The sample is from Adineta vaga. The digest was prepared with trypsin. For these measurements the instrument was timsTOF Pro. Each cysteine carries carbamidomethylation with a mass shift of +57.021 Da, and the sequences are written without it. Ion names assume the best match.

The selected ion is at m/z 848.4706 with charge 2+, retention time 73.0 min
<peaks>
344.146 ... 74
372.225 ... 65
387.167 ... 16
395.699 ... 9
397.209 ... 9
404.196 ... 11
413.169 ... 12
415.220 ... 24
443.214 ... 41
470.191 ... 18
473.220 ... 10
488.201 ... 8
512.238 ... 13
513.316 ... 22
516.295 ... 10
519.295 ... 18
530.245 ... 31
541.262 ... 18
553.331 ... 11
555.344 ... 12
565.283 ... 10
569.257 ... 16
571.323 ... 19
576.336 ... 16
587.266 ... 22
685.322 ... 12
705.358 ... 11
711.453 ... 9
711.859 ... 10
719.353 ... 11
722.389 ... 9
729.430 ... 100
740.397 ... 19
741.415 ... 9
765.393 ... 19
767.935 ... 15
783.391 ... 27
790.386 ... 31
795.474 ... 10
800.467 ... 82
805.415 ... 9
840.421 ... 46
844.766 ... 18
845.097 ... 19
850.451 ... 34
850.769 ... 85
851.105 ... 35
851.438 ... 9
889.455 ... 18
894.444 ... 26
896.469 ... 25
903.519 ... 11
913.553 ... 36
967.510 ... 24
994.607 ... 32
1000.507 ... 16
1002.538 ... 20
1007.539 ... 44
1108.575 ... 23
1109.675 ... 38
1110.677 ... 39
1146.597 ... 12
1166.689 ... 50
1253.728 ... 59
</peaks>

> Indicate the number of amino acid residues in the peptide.
It contains 16 residues.

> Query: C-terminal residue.
Lysine (K).

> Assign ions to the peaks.
729.430 = y6, 800.467 = y7, 344.146 = b3, 372.225 = y3, 1253.728 = y12, 1166.689 = y11, 443.214 = b4, 1110.677 = y10 iso1, 1109.675 = y10, 913.553 = y8, 530.245 = b5, 783.391 = b8, 896.469 = b9, 415.220 = a4, 967.510 = b10, 587.266 = b6, 519.295 = y4, 569.257 = b6-H2O, 512.238 = b5-H2O, 555.344 = y10 2+, 741.415 = y14 2+

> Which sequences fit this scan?
VDEVSGPVIAPLFPQK
Reliability: firm
Alternatives: none in contention

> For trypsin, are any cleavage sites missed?
No.

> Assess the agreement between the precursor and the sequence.
Expected m/z 848.4694; deviation +1.4 ppm.

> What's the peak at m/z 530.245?
The peak at m/z 530.245 belongs to b5, i.e. the first 5 residues (VDEVS), charge 1+.